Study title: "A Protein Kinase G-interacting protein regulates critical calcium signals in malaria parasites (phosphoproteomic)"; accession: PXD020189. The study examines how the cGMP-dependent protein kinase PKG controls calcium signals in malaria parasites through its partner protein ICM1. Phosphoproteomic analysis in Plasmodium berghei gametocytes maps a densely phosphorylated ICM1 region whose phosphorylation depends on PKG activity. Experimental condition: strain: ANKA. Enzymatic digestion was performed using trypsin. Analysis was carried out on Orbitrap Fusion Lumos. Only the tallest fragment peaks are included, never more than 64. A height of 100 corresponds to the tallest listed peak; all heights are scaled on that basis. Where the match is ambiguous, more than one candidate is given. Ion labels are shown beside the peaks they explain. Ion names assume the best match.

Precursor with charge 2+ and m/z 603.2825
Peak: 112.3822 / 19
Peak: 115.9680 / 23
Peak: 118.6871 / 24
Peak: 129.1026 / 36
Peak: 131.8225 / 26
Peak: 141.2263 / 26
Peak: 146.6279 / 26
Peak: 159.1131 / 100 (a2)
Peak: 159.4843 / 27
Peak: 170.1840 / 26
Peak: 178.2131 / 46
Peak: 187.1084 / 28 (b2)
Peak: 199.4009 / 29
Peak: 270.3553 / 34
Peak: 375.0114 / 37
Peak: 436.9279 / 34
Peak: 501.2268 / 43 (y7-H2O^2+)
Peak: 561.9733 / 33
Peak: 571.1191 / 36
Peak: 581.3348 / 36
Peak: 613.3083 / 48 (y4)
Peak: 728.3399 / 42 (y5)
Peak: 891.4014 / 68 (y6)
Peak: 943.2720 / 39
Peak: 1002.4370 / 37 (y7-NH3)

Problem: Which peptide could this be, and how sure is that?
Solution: SVQYDYFQR
ID confidence: confident, 99%

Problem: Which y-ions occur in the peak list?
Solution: y4, y5 and y6.

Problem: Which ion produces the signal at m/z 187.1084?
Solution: The ion at m/z 187.1084 is b2, corresponding to the first 2 residues (SV), charge 1+.

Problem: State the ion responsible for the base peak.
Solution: m/z 159.1131 = a2; the first 2 residues (SV), charge 1+, minus CO.

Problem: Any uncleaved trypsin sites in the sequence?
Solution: The peptide contains none.